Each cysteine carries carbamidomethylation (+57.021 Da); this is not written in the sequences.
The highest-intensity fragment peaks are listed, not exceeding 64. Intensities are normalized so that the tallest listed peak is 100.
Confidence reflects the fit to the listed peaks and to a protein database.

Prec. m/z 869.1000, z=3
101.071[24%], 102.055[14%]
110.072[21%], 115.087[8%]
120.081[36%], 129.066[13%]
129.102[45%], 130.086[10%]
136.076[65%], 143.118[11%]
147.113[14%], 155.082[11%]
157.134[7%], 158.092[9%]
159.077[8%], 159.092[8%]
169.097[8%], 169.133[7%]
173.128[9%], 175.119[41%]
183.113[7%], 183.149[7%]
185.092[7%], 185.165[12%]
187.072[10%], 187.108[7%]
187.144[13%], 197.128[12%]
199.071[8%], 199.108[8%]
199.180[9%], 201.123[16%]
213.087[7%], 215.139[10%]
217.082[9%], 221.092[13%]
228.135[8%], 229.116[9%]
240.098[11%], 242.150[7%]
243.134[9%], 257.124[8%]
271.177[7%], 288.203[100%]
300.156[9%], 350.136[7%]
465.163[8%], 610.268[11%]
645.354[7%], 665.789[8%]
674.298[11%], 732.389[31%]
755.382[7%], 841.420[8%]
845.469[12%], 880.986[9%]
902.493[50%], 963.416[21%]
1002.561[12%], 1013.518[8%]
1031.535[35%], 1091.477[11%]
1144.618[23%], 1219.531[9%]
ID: YGEDVRQDQQQLLEGISELDIR as its M+1 isotope
Certainty: very likely
Chemical formula: C110H178N32O41 | Calculated monoisotopic mass: 2603.2827 Da | Explained intensity: 66% | Bond coverage: 15 of 21 | Protein match: TRPM8 channel-associated factor 2 (TCAF2, A6NFQ2) | Position in protein: 209-230 | Organism: Homo sapiens | Precursor neutral mass: 2604.278 Da (M+1 peak)
Peak labels: 101.071 = Imm-Q, 102.055 = Imm-E, 136.076 = Imm-Y, 158.092 = y1-NH3, 159.077 = int. GE-CO, 173.128 = int. IS-CO, 175.119 = y1, 183.113 = int. IS-H2O, 187.072 = int. GE, 199.071 = int. SE-H2O, 201.123 = int. IS, 215.139 = int. LE-CO, 217.082 = int. SE, 221.092 = b2, 229.116 = int. LD, 242.150 = int. QL, 243.134 = int. LE, 257.124 = int. QQ, 271.177 = y2-NH3, 288.203 = y2, 300.156 = int. LEG, 350.136 = b3, 465.163 = b4, 610.268 = b10++, 645.354 = y5, 665.789 = b11-NH3++, 674.298 = b11++, 732.389 = y6, 845.469 = y7, 902.493 = y8, 963.416 = b8, 1013.518 = y9-H2O, 1031.535 = y9, 1091.477 = b9, 1144.618 = y10, 1219.531 = b10

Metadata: Sample: Homo sapiens. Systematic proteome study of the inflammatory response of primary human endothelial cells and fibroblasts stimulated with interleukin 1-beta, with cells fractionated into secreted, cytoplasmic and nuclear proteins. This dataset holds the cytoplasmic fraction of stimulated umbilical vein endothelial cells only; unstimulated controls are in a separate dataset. Sample details: strain: HUVEC (primary human umbilical vein endothelial cells); material: endothelial cells; treatment: interleukin 1-beta; extract: cytoplasmic fraction; method: Q Exactive, data-dependent acquisition, label-free. The peptides come from proteins digested with trypsin. Fragmentation: HCD.